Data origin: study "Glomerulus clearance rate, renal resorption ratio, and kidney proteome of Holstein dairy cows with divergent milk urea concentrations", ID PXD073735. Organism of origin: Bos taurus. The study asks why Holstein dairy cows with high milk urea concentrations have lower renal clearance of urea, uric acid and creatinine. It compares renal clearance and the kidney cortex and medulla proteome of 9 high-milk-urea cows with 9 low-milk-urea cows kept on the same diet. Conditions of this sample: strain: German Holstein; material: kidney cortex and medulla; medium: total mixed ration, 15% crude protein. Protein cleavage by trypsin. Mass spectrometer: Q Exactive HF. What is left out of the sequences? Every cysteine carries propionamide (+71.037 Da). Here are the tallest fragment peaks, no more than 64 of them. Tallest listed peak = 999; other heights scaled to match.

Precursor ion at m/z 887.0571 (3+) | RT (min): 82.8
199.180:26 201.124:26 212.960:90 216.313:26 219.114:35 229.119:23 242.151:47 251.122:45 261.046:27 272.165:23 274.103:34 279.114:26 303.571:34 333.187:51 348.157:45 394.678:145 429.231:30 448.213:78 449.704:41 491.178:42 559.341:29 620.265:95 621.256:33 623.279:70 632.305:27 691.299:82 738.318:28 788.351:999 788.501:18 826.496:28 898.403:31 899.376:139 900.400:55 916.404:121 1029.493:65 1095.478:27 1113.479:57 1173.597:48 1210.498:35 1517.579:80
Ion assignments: y3 at 333.187, y4 at 448.213, y6 at 620.265, y7 at 691.299, y8 at 788.351, y8++ at 394.678, y9 at 916.404, y10 at 1029.493, b2 at 279.114, b6 at 623.279, b7 at 738.318, b14 at 1517.579, y9-H2O at 898.403, y9-NH3 at 899.376, y9-H2O++ at 449.704, y21-NH3++ at 1095.478, a2 at 251.122, int ID-CO at 201.124, int ID at 229.119, int LQ at 242.151, int ASD at 274.103, int SDLL at 429.231
ID: MFSSGIDLMDM[+15.9949]ASDLLQPAGDDSAR
Posterior probability: 45%
Not ruled out: MFSSGIDLM[+15.9949]DMASDLLQPAGDDSAR, 45%
Positional isomers that this scan does not fully resolve.
Protein match: Delta(3,5)-Delta(2,4)-dienoyl-CoA isomerase, mitochondrial (ECH1, Q3T172)
Location: 132-156